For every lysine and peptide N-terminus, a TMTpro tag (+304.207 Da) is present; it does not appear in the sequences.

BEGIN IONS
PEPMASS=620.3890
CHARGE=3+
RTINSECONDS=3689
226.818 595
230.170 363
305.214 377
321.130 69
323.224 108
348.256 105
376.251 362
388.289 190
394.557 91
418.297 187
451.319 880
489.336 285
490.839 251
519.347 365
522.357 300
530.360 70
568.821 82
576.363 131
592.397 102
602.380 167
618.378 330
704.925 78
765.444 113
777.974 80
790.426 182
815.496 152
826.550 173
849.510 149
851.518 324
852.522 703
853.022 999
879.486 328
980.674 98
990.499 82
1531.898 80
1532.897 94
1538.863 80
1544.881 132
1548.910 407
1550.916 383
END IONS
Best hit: ALEFNPKK (prob. 0.99)
Modifications: only the fixed ones
Mass error: -2.5 ppm
Bonds covered: 6 of 7
Protein: ABC-type Dipeptide transport protein, periplasmic (dppA, Q6MQU9)
Residues: 344-351
Species: Bdellovibrio bacteriovorus
Matched peaks:
- 451.319: y1
- 305.214: tag ion
- 376.251: b1
- 618.378: b3
- 879.486: b5
- 489.336: b2
- 490.839: y3++
- 765.444: b4
- 348.256: a1
- 980.674: y3
- 704.925: b7++

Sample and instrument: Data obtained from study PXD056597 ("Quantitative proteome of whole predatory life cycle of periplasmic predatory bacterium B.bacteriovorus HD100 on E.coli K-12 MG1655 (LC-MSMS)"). Sample origin: Bdellovibrio bacteriovorus HD100. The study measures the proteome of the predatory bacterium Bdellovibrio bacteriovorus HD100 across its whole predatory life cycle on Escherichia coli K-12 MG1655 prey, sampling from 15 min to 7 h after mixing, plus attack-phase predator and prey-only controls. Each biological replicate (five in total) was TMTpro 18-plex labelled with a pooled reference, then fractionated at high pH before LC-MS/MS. Sample conditions: strain: HD100 and K-12 MG1655; material: cell pellet; genotype: wild type; medium: Ca/HEPES buffer. Proteins were proteolysed with trypsin. Source instrument: Orbitrap Fusion Lumos.